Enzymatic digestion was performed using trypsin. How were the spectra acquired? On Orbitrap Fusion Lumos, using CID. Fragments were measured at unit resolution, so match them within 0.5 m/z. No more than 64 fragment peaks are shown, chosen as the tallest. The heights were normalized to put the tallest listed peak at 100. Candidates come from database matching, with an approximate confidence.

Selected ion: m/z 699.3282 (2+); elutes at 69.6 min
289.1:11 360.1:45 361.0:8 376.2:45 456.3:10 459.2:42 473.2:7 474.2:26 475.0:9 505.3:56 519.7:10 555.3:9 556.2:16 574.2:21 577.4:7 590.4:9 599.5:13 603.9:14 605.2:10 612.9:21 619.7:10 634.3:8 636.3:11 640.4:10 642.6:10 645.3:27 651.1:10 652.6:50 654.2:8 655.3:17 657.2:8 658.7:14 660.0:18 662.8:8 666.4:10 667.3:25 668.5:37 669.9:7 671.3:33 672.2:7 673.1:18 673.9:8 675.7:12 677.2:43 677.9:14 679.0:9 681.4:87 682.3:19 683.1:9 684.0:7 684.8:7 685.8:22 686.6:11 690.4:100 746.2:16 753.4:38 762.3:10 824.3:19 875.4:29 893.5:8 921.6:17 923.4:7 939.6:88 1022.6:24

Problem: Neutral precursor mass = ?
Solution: Neutral mass = 2 × (m/z − 1.00728) = 1396.642 Da.

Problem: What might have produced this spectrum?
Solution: [+42.0106]-MDAVDATM[+15.9949]EK[+229.1629], 99%

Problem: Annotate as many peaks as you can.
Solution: b2 = 289.1, b3 = 360.1, b3 M+1 = 361.0, y1 = 376.2, b4 = 459.2, y2 = 505.3, y7(2+) = 519.7, y8(2+) = 555.3, b5-H2O = 556.2, b5 = 574.2, y9(2+) = 612.9, y3-H2O = 634.3, b6 = 645.3, prec-H2O(2+) = 690.4, b7 = 746.2, y4 = 753.4, y5 = 824.3, b8-H2O = 875.4, y6 = 939.6